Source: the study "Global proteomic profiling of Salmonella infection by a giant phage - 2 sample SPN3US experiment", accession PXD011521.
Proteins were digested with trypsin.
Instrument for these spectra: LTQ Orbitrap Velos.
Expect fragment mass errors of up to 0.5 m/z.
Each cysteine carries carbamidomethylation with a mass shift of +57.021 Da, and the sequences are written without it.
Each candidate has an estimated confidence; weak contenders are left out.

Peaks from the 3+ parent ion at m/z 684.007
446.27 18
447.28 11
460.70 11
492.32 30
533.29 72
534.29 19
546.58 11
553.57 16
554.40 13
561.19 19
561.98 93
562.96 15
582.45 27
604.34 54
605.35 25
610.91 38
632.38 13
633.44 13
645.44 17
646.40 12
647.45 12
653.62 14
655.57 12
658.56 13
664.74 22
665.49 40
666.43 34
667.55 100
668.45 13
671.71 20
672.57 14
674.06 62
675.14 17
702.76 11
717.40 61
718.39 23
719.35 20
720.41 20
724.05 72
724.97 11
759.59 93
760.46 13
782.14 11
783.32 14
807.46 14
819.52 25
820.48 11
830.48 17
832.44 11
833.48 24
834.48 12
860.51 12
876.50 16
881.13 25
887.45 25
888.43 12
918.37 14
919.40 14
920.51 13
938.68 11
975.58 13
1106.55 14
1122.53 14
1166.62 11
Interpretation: HEEVQALLGDAGIIADQDR
Reliability: 99%
PTMs: none
Share of listed intensity explained: 43%
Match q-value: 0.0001
Measured neutral mass: 2048.999 Da
Peak labels:
446.27 18 n/a
447.28 11 n/a
460.70 11 n/a
492.32 30 n/a
533.29 72 y4
534.29 19 y4 isotope
546.58 11 n/a
553.57 16 n/a
554.40 13 n/a
561.19 19 n/a
561.98 93 n/a
562.96 15 n/a
582.45 27 b11 2+
604.34 54 y5
605.35 25 n/a
610.91 38 b12 2+
632.38 13 n/a
633.44 13 n/a
645.44 17 n/a
646.40 12 n/a
647.45 12 n/a
653.62 14 n/a
655.57 12 n/a
658.56 13 n/a
664.74 22 n/a
665.49 40 n/a
666.43 34 n/a
667.55 100 b13 2+
668.45 13 n/a
671.71 20 n/a
672.57 14 n/a
674.06 62 n/a
675.14 17 n/a
702.76 11 n/a
717.40 61 y6
718.39 23 y6 isotope
719.35 20 n/a
720.41 20 n/a
724.05 72 b14 2+
724.97 11 n/a
759.59 93 b15 2+
760.46 13 n/a
782.14 11 n/a
783.32 14 n/a
807.46 14 b7
819.52 25 n/a
820.48 11 n/a
830.48 17 y7
832.44 11 n/a
833.48 24 n/a
834.48 12 n/a
860.51 12 n/a
876.50 16 n/a
881.13 25 b17 2+
887.45 25 y8
888.43 12 y8 isotope
918.37 14 n/a
919.40 14 n/a
920.51 13 n/a
938.68 11 b18 2+
975.58 13 n/a
1106.55 14 n/a
1122.53 14 n/a
1166.62 11 n/a